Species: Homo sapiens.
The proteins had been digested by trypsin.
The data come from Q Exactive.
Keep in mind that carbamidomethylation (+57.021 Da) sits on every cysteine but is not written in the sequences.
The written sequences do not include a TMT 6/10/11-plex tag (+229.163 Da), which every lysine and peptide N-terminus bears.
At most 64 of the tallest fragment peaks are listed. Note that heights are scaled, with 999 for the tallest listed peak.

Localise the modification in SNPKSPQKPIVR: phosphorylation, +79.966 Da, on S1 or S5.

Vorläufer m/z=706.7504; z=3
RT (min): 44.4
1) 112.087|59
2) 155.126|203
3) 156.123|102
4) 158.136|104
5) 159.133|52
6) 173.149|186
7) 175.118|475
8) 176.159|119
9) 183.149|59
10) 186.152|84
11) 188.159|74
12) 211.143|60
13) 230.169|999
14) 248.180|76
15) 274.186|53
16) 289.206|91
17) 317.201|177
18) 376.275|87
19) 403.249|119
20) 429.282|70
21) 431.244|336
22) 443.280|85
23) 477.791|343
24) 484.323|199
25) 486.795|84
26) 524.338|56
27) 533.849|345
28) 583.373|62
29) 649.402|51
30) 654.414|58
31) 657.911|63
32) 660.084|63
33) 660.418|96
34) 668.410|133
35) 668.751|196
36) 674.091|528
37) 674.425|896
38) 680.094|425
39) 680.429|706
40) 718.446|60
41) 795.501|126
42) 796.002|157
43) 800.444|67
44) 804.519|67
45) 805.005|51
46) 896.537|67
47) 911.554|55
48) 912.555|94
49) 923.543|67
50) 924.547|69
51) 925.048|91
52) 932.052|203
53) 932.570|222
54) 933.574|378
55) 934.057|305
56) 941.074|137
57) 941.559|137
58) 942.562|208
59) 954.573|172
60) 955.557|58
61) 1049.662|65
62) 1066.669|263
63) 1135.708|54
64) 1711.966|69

Take b1 at 317.201, b2 at 431.244 and b4²⁺ at 443.280: this evidence fits S5 and not S1. S5 bears the modification, and the peptide is SNPKS[Phospho]PQKPIVR.

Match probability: 0.99
Annotation: 112.087 imm R-NH3; 175.118 y1; 230.169 whole tag; 274.186 y2; 289.206 a1; 317.201 b1; 403.249 a2; 431.244 b2; 443.280 b4²⁺; 477.791 b5-H3PO4²⁺; 484.323 y4; 533.849 y7²⁺; 583.373 PQK internal; 674.091 precursor-H3PO4³⁺; 674.425 precursor-H3PO4³⁺+i; 680.429 PQKP internal; 954.573 b5-H3PO4; 1049.662 y7-NH3; 1135.708 y8-H3PO4